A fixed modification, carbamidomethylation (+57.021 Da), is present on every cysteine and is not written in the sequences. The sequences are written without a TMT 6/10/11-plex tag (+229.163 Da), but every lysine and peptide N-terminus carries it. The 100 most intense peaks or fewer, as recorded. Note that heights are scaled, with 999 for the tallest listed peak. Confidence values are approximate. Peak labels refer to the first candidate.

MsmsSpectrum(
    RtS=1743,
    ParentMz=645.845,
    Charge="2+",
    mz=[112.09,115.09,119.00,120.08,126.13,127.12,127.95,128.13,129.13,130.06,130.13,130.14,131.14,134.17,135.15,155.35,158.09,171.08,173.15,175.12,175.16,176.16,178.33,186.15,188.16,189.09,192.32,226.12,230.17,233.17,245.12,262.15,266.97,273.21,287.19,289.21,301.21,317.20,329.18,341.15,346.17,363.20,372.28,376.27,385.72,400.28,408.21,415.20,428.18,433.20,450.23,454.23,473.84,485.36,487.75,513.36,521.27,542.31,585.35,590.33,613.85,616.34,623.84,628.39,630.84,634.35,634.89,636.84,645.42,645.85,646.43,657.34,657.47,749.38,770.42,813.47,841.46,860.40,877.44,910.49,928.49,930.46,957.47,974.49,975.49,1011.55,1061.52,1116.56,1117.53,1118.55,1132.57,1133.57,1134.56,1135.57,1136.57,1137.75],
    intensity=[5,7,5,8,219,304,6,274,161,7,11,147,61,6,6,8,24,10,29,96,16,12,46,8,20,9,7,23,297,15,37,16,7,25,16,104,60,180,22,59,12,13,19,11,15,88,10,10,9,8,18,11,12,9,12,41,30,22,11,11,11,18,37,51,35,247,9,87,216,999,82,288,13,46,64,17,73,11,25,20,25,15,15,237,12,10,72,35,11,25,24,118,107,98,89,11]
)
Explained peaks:
* 112.09 = immonium R-NH3
* 126.13 = tag reporter
* 127.12 = tag reporter
* 128.13 = tag reporter
* 129.13 = tag reporter
* 130.13 = tag reporter
* 130.14 = tag reporter
* 131.14 = tag reporter
* 158.09 = y1-NH3+
* 171.08 = int ST-H2O
* 175.12 = y1+
* 189.09 = int ST
* 226.12 = int PQ
* 230.17 = tag ion
* 245.12 = y2-NH3+
* 262.15 = y2+
* 289.21 = a1+
* 317.20 = b1+
* 341.15 = int PQD
* 346.17 = y3-NH3+
* 363.20 = y3+
* 433.20 = y4-NH3+
* 450.23 = y4+
* 454.23 = int PQDL
* 487.75 = y9++
* 521.27 = y5+
* 542.31 = b3+
* 616.34 = y6-H2O+
* 634.35 = y6+
* 636.84 = precursor-H2O++
* 645.85 = precursor++
* 657.34 = b4+
* 749.38 = y7+
* 770.42 = b5+
* 841.46 = b6+
* 877.44 = y8+
* 910.49 = b7-H2O+
* 928.49 = b7+
* 957.47 = y9-NH3+
* 974.49 = y9+
* 975.49 = y9+ 13C
Rank 1: SPQDLASTSR (very strong)
Modifications: only the fixed ones | Molecular formula: C50[13C]4H92N15[15N]O20 | Theoretical neutral mass: 1289.6778 Da | Intensity explained: 72% | Protein match: Chromobox protein homolog 8 (CBX8, Q9HC52) | Protein positions: 110-119 | Protein's organism: Homo sapiens | Measured neutral mass: 1289.675 Da | Order taken from the database: none

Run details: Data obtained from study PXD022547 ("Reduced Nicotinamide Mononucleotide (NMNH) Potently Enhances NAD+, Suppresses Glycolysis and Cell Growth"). Sample origin: Homo sapiens. Recorded for this sample: material: cultured cells. The sample was digested using trypsin. Note that the data were acquired on Orbitrap Fusion Lumos with HCD fragmentation.